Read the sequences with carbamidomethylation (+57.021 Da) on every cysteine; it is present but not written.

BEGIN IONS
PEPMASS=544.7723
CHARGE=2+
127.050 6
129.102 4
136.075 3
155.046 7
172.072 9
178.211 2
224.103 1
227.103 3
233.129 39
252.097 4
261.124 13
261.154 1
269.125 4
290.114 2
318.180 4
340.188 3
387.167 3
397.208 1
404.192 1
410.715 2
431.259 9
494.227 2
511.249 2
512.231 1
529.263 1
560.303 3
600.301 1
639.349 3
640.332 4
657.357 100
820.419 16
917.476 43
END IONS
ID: GNPYPELGNK (0.99)
Elemental formula: C48H73N13O16
Calculated mass: 1087.5298 Da
Intensity explained: 93%
Source protein: Large ribosomal subunit protein bL17m (LOC113495686, A0A7E5VPZ4)
Location: 137-146
Neutral mass: 1087.530 Da
Ions assigned:
  261.154 y2 +NK
  318.180 y3 +G
  431.259 y4 +L
  560.303 y5 +E
  657.357 y6 +P
  820.419 y7 +Y
  410.715 y7 2+
  917.476 y8 +P
  172.072 b2 +GN
  269.125 b3 +P
  129.102 y1-H2O
  639.349 y6-H2O
  640.332 y6-NH3
  155.046 b2-NH3
  252.097 b3-NH3
  227.103 int. PE
  233.129 int. PY-CO
  261.124 int. PY
  340.188 int. PEL
  397.208 int. PELG
  511.249 int. PELGN
  600.301 int. PYPEL
  136.075 Imm-Y

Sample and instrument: The study's record names Spodoptera frugiperda and Trichoplusia ni. Protease used: trypsin. Peaks come from MaxQuant's processed lists, in which most multiply charged fragments are given as 1+.